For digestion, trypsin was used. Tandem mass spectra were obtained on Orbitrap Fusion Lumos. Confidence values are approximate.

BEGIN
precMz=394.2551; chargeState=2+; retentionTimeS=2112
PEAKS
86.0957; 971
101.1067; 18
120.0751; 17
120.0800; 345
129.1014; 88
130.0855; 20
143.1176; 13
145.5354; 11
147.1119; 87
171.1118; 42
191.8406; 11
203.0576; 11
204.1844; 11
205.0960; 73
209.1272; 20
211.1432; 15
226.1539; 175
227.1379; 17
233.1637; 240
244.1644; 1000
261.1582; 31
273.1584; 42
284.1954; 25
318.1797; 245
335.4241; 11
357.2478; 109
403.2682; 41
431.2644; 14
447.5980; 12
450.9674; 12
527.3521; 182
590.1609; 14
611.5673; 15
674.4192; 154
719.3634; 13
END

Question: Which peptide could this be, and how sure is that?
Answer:
* IFGLLPK (99%)

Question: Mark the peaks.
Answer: 86.10 -> immonium L/I, 101.11 -> immonium K, 120.08 -> immonium F, 129.10 -> y1-18, 130.09 -> y1-17, 143.12 -> int(GL-28), 147.11 -> y1, 171.11 -> int(GL), 205.10 -> int(FG), 211.14 -> int(LP), 226.15 -> y2-18, 227.14 -> y2-17, 233.16 -> a2, 244.16 -> y2, 261.16 -> b2, 284.20 -> int(GLL), 318.18 -> b3, 357.25 -> y3, 403.27 -> a4, 431.26 -> b4, 527.35 -> y5, 674.42 -> y6

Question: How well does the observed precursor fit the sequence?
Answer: The calculated m/z comes out at 394.2575, for an error of -6.0 ppm.